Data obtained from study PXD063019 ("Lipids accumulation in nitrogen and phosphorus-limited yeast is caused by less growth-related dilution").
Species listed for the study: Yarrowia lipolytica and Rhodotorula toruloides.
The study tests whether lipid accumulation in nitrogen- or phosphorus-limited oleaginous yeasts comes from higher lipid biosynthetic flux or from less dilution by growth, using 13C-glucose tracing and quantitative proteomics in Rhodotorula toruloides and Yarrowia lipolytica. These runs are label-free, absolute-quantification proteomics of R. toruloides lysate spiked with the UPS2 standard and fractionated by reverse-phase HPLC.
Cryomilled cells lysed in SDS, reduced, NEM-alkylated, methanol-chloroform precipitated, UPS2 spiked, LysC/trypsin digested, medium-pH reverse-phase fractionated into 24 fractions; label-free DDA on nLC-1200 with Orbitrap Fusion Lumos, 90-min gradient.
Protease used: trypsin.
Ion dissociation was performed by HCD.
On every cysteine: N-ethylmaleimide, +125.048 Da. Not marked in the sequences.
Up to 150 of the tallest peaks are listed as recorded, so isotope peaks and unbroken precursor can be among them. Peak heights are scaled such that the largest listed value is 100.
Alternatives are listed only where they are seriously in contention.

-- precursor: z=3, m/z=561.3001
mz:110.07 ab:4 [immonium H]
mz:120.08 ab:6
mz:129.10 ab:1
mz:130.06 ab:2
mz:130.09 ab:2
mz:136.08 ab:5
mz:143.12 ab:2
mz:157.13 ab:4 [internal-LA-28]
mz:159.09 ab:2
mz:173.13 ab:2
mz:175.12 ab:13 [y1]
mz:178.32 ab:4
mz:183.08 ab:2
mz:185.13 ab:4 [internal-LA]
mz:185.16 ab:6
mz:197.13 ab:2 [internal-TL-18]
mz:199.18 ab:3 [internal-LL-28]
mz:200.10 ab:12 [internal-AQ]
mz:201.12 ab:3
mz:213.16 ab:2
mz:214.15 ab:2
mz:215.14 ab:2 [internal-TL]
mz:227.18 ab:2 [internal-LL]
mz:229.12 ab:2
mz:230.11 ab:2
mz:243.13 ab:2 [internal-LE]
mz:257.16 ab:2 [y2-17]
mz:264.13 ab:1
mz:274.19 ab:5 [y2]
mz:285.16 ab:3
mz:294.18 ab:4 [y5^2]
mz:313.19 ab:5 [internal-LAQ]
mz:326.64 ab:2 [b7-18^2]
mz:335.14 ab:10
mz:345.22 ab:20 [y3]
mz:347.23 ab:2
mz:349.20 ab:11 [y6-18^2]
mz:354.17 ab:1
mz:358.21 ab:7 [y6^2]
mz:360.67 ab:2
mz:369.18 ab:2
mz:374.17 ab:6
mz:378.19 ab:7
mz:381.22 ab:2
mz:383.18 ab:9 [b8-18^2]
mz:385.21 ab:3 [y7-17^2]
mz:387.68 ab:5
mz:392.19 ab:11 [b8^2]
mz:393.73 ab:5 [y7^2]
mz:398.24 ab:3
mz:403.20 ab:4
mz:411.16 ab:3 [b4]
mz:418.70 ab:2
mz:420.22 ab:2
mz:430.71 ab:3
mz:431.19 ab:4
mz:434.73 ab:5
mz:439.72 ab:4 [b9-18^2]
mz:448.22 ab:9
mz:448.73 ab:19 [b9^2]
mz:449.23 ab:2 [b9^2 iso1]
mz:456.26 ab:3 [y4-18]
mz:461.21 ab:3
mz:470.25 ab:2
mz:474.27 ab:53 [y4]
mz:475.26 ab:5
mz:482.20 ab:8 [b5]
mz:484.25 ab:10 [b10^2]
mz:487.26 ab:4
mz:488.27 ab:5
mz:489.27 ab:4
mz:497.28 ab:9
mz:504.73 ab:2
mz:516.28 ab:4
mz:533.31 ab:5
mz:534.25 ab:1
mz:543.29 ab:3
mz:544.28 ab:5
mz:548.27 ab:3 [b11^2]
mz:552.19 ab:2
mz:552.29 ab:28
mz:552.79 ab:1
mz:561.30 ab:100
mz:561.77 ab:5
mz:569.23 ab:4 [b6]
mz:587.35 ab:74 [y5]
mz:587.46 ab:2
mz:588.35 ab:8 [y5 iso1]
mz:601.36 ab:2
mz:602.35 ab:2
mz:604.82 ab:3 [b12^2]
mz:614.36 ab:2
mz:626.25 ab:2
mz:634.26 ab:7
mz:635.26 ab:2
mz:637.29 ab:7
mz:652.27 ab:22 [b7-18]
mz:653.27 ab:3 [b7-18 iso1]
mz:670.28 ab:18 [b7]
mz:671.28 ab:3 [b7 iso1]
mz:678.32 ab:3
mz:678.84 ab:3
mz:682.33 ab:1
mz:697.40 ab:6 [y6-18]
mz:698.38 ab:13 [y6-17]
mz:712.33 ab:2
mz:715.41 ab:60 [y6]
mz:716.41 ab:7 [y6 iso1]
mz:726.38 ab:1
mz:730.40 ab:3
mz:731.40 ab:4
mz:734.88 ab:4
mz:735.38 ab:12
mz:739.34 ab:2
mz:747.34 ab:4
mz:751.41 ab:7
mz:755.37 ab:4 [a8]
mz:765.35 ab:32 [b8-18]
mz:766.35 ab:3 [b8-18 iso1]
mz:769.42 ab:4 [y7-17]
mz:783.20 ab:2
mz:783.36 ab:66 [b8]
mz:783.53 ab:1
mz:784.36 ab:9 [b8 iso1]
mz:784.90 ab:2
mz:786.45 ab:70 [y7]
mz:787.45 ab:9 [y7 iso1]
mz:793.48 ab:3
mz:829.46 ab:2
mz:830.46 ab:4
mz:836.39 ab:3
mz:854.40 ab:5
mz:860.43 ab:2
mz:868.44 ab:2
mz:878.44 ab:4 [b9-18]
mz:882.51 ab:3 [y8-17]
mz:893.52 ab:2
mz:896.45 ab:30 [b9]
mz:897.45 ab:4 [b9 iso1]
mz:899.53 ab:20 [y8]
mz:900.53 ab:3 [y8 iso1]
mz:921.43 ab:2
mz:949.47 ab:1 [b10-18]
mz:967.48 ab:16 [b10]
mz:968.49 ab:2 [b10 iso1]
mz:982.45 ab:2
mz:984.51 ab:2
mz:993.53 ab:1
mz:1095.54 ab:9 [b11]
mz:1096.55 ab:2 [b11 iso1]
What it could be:
#1 ASHDASTLLAQLEAVR - 99%
Modifications: none
Elemental formula: C71H120N22O25
Theoretical neutral mass: 1680.8795 Da
Mass error: -0.6 ppm
Share of listed intensity explained: 65%
Cleavages seen: 12 of 15
Protein match: FGENESH: predicted gene_1.404 protein (FGENESH: predicted gene_1.404, A0A0K3C6S5)
Protein's organism: Rhodotorula toruloides
Order not fixed by the main ion series: A1-D4